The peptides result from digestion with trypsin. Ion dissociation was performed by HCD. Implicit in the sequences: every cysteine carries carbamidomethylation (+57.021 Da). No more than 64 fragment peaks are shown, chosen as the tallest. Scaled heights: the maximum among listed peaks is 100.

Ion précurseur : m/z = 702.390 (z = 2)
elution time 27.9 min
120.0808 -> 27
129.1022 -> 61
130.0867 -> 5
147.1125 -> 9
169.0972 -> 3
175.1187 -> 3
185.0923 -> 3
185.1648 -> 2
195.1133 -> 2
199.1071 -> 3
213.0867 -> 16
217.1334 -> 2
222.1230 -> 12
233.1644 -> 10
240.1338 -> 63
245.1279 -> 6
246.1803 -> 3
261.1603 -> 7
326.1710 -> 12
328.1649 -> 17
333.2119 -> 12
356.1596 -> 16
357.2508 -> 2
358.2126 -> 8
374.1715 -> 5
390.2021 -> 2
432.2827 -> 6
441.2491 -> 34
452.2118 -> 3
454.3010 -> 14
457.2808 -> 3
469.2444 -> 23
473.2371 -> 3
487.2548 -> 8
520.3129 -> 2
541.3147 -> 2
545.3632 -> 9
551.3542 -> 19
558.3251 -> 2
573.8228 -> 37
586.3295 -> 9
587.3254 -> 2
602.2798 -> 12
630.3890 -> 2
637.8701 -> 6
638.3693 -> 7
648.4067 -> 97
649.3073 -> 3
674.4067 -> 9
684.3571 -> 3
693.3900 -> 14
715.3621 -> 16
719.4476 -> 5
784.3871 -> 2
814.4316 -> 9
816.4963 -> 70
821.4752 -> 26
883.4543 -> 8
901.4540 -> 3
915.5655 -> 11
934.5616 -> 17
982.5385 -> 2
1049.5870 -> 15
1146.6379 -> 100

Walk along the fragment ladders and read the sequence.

A neutral mass of 1402.765 Da follows from the precursor at m/z 702.390 with charge 2+.

y ladder as read from the C-terminus, with water plus a proton (19.018) as the base:
y1 147.1125: +128.0947 = K
y2 246.1803: +99.0678 = V
y3 333.2119: +87.0316 = S
y4 432.2827: +99.0708 = V
y5 545.3632: +113.0805 = L/I
y6 674.4067: +129.0435 = maybe E
y7 821.4752: +147.0685 = F
y8 934.5616: +113.0864 = L/I
y9 1049.5870: +115.0254 = D
y10 1146.6379: +97.0509 = P
From the last y ion up to MH+: 257.13 = a gap that fits A + W, or E + K, or R + T (order open)

Partial sequence: {257.13}PDLF{129.0435}LVSVK. I and L are not distinguished.

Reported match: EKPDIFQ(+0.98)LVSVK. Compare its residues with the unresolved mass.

EK accounts for the 257.13 gap (calc. 257.138).
Q(+0.98) accounts for the 129.0435 gap (calc. 129.043).
The whole peptide comes to 1402.771 Da, against 1402.765 measured.

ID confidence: 99%
Interpreted peaks:
120.0808	F immonium
129.1022	y1-H2O
130.0867	y1-NH3
147.1125	y1
240.1338	b2-H2O
246.1803	y2
326.1710	internal PDI
333.2119	y3
390.2021	internal IFQ(+0.98)
432.2827	y4
452.2118	b4-H2O
473.2371	internal PDIF
545.3632	y5
573.8228	y10^2
602.2798	internal PDIFQ(+0.98)
637.8701	y11^2
638.3693	y11^2 M+1
674.4067	y6
693.3900	precursor-H2O^2
715.3621	internal PDIFQ(+0.98)L
821.4752	y7
934.5616	y8
1049.5870	y9
1146.6379	y10